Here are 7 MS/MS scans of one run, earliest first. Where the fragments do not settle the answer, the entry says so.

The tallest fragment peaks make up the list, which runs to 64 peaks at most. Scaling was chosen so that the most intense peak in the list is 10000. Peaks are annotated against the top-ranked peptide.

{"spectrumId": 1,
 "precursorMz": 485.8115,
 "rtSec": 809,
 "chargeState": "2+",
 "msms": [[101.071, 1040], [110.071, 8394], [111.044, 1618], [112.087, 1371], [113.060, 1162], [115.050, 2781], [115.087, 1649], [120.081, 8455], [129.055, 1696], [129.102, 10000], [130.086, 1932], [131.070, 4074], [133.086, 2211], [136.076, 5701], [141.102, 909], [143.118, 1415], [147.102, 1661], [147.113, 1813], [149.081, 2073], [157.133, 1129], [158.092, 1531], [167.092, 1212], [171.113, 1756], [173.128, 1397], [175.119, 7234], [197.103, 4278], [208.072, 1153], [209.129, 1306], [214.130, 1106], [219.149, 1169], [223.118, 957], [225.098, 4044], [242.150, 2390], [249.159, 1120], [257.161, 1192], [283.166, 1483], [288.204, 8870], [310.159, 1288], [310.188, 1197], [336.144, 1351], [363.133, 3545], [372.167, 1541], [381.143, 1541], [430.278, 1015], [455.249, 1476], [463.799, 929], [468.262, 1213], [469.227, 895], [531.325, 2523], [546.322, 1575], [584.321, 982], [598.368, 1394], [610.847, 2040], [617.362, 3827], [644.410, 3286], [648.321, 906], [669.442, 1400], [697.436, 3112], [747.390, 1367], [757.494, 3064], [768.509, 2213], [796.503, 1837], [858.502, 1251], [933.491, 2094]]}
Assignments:
y1 +R	175.119
y4 +GVV	430.278
y5 +T	531.325
y6 +L	644.410
y7 +I	757.494
b2 +GR	214.130
b6	598.368
b7 +V	697.436
b8 +V	796.503
y1-17	158.092
y2-17	257.161
b2-17	197.103
b3-17	310.188
a7	669.442
a8	768.509
immonium R-17	112.087
Interpretation: GRILTGVVR
Confidence: secure, 99%
Error: +0.1 ppm
Bond coverage: 7 of 8
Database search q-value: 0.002
Residues whose order the peaks leave open: G1-R2

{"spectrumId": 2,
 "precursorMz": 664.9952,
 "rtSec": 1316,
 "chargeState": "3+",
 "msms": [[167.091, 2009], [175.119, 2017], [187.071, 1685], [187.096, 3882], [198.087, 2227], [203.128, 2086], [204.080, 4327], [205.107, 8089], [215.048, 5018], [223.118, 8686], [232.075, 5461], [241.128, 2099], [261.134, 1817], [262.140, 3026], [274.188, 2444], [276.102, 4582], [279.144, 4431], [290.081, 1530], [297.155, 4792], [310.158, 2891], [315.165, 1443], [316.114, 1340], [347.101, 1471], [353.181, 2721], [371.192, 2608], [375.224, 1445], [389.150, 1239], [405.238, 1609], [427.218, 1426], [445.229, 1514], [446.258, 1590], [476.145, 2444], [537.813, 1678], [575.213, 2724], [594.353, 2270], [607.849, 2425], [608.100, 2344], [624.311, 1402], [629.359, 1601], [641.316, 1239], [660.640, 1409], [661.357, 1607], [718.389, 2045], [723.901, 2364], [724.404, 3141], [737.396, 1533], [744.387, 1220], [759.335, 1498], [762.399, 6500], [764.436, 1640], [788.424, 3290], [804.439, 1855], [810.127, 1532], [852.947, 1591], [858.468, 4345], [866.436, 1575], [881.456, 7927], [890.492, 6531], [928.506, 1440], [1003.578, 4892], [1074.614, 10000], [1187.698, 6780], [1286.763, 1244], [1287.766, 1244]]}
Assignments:
y2 +DK	262.140
y3 +L	375.224
y4 +A	446.258
y6 +NT	661.357
y7 +T	762.399
y8 +K	890.492
y9 +I	1003.578
y10 +A	1074.614
y10^2	537.813
y11 +I	1187.698
y11^2	594.353
y12 +V	1286.763
y13^2 +C[+57.0215]	723.901
y14^2 +E	788.424
y15^2 +E	852.947
y16^2 +G	881.456
y17^3 +C[+57.0215]	641.316
b2 +AC[+57.0215]	232.075
y7-18	744.387
a2	204.080
int. GE	187.071
int. EC[+57.0215]	290.081
int. GEE	316.114
int. C[+57.0215]GE	347.101
int. EC[+57.0215]V	389.150
int. C[+57.0215]GEE	476.145
y13^2 iso1	724.404
y12 iso1	1287.766
Interpretation: AC[+57.0215]GEEC[+57.0215]VIAIKTNTALDK
Confidence: secure, 99%
Error: -0.9 ppm
Bond coverage: 15 of 17
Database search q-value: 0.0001
Residues whose order the peaks leave open: N13-T14, D17-K18

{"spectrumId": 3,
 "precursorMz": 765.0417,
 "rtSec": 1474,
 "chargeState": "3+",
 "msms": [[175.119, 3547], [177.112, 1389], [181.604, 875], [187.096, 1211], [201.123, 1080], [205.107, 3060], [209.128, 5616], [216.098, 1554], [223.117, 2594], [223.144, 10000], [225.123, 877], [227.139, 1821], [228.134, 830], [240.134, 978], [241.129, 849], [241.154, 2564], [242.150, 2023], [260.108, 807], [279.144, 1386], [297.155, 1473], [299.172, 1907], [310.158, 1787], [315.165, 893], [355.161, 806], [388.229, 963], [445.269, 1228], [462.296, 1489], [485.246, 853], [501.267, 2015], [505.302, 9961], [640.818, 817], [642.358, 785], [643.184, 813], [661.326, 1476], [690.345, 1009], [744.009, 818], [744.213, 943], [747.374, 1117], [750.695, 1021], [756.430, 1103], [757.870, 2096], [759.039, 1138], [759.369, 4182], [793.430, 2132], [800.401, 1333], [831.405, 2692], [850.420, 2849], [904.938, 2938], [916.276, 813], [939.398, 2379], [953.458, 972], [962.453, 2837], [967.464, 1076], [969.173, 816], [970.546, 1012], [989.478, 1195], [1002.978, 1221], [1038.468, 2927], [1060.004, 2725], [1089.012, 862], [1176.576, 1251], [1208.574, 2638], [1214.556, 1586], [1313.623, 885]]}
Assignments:
y1 +R	175.119
y6	661.326
y12^2	640.818
y14^2 +AY	757.870
y15^2 +F	831.405
y16^2 +F	904.938
y17^2 +D	962.453
b4	485.246
b7 +FFA	850.420
b11	1214.556
b12 +V	1313.623
b17^2	967.464
b18^2 +A	1002.978
b19^2 +N	1060.004
y7-17	800.401
y11-17	1176.576
y19-17^2	1089.012
prec-18^3	759.039
prec-17^3	759.369
Interpretation: VNRDFFAYSGGVYRETAANR
Confidence: secure, 99%
Error: -0.1 ppm
Bond coverage: 12 of 19
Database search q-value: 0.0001
Residues whose order the peaks leave open: V1-R3, S9-G11, Y13-R14, E15-A17

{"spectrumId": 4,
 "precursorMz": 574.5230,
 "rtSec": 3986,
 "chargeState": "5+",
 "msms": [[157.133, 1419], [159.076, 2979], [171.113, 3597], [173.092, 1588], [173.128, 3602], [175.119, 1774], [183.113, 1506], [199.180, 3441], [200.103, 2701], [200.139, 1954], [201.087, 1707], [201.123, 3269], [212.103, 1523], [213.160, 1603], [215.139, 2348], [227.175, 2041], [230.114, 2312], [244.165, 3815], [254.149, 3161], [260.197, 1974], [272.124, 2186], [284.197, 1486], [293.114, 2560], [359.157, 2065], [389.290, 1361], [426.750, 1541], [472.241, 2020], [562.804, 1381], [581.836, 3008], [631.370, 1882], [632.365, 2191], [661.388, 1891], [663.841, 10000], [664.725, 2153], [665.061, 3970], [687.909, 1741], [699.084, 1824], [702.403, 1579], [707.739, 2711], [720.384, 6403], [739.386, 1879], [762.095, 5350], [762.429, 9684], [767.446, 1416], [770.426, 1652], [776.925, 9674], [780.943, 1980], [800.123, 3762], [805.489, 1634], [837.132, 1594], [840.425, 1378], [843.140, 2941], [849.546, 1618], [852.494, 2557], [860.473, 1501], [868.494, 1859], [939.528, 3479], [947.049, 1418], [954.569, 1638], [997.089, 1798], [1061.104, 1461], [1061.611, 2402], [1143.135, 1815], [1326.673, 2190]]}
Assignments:
y2 +PK	244.165
y6	767.446
y7 +T	868.494
y8 +A	939.528
y17^2	947.049
y18^3 +V	664.725
y19^2 +E	1061.104
y19^3	707.739
y20^3 +Y	762.095
b2 +LS	201.123
b5 +AAE	472.241
b2-18	183.113
b3-18	254.149
a2	173.128
int. SAA-18	212.103
int. SAA	230.114
int. AAE	272.124
int. VAL	284.197
int. SAAE	359.157
y18^3 iso1	665.061
y20^3 iso1	762.429
y19^2 iso1	1061.611
Interpretation: LSAAEIYEVALRLKESGVATFKTFPK
Confidence: probable, 90%
Error: -0.4 ppm
Bond coverage: 10 of 25
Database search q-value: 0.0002
Residues whose order the peaks leave open: L1-S2, A3-E5, A10-V18, F21-F24, P25-K26

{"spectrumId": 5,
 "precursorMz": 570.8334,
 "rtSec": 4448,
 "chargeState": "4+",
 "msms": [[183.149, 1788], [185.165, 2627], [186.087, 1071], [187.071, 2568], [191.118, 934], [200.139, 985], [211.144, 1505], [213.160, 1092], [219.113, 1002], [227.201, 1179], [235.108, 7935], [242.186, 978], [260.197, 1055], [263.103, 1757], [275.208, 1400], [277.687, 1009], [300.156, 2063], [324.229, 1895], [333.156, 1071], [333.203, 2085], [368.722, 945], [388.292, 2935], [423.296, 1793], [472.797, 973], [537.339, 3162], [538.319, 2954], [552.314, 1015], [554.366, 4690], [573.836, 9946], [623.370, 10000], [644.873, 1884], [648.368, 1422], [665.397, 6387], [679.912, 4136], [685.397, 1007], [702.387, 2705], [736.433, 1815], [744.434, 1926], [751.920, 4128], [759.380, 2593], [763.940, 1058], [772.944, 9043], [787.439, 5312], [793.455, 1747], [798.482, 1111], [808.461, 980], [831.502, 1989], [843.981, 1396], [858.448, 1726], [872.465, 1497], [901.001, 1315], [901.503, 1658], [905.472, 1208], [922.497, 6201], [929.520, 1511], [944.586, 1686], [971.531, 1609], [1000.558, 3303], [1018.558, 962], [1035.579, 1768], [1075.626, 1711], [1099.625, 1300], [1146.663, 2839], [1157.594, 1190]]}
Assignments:
y2 +KK	275.208
y3 +L	388.292
y7	831.502
y8 +I	944.586
y8^2	472.797
y9 +M	1075.626
y9^2	538.319
y10 +A	1146.663
y10^2	573.836
y11^2 +V	623.370
y12^2 +L	679.912
y13^2 +E	744.434
y14^2 +G	772.944
y15^2 +A	808.461
y17^2 +NQ	929.520
b2 +LP	211.144
b3 +I	324.229
b4 +V	423.296
b5 +N	537.339
b6 +Q	665.397
b7 +A	736.433
b8 +G	793.455
b9 +E	922.497
b10 +L	1035.579
y14-18^2	763.940
b6-17	648.368
b9-17	905.472
b10-17	1018.558
a2	183.149
int. IV-28	185.165
int. GE	187.071
int. IV	213.160
int. LK	242.186
int. GEL	300.156
int. PIVNQ	552.314
Interpretation: LPIVNQAGELVAMIARTDLKK
Confidence: favoured, 75%
Alternatives: PLIVNQAGELVAMIARTDLKK [outside chance, 20%]
These differ by one swap of neighbours.

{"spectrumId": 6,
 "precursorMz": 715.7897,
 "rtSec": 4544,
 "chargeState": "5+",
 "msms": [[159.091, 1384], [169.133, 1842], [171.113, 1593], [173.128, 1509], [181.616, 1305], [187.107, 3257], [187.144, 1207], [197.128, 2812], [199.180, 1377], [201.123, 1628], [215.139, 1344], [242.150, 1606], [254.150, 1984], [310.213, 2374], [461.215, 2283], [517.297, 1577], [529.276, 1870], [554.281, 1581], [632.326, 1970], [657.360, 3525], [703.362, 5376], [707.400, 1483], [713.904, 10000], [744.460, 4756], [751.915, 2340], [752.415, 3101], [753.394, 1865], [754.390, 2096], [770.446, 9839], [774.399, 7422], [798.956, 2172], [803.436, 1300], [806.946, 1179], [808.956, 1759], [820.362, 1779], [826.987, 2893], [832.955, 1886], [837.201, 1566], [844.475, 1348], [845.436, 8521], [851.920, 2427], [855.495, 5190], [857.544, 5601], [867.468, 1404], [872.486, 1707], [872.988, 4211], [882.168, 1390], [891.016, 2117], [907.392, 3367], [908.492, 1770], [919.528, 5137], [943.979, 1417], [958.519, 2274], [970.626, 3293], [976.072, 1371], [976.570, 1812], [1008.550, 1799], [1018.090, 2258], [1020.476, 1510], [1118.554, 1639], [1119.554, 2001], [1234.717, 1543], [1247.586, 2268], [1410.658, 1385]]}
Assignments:
y4	517.297
y5 +D	632.326
y6 +A	703.362
y7 +A	774.399
y8 +A	845.436
y9 +L	958.519
y10 +C[+57.0215]	1118.554
y11 +E	1247.586
y12 +Y	1410.658
b12^2	657.360
b13^2 +L	713.904
b14^2 +L	770.446
b15^2 +I	826.987
b16^2 +G	855.495
b17^2 +A	891.016
b18^2 +G	919.528
b19^2 +I	976.072
int. IG	171.113
int. IT-28	187.144
int. IT-18	197.128
int. IT	215.139
int. QL	242.150
b19^2 iso1	976.570
y10 iso1	1119.554
Interpretation: GKVVRQKSSDEVLLIGAGITLYEC[+57.0215]LAAADQLEK
Confidence: secure, 99%
Error: +1.3 ppm
Bond coverage: 17 of 32
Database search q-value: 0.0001
Residues whose order the peaks leave open: G1-V12, T20-L21, Q30-K33

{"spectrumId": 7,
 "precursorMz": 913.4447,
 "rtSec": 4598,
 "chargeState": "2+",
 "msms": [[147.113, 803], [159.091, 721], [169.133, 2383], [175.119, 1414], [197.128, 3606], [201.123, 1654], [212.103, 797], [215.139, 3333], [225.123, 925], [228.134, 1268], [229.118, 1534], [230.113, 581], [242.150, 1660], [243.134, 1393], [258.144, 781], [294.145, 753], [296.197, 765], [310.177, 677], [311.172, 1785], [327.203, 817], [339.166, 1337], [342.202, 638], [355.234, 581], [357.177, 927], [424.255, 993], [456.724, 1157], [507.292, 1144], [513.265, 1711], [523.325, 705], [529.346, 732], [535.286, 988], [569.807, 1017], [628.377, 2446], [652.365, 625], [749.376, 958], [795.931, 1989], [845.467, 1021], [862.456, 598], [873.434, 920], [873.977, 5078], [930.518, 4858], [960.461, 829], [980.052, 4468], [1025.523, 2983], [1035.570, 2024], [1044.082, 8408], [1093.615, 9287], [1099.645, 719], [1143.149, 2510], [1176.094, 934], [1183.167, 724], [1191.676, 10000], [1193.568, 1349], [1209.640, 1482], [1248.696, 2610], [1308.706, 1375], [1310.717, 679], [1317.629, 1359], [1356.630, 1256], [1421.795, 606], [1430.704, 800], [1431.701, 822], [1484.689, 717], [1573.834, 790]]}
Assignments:
y1 +K	147.113
y2 +Y	310.177
y9	1193.568
y10 +Y	1356.630
y11 +Q	1484.689
b2 +DL	229.118
b3 +I	342.202
a2	201.123
Interpretation: DLIQYFQSYMNIYK
Confidence: probable, 90%
Error: -0.4 ppm
Bond coverage: 6 of 13
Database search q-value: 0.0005
Residues whose order the peaks leave open: D1-L2, F6-I12
Likely interfering peptide: EINPVVQVLGVGYDRTLGGLEIQLR [z=3] - y1 175.119, b2 243.134, b3 357.177, y4 529.346, b6 652.365, y10 1099.645

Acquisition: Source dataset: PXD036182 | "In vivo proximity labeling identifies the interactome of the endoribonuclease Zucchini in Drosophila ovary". Derived from Drosophila melanogaster. Digestion of the proteins employed trypsin. Precursors were fragmented using HCD; instrument: Orbitrap Eclipse.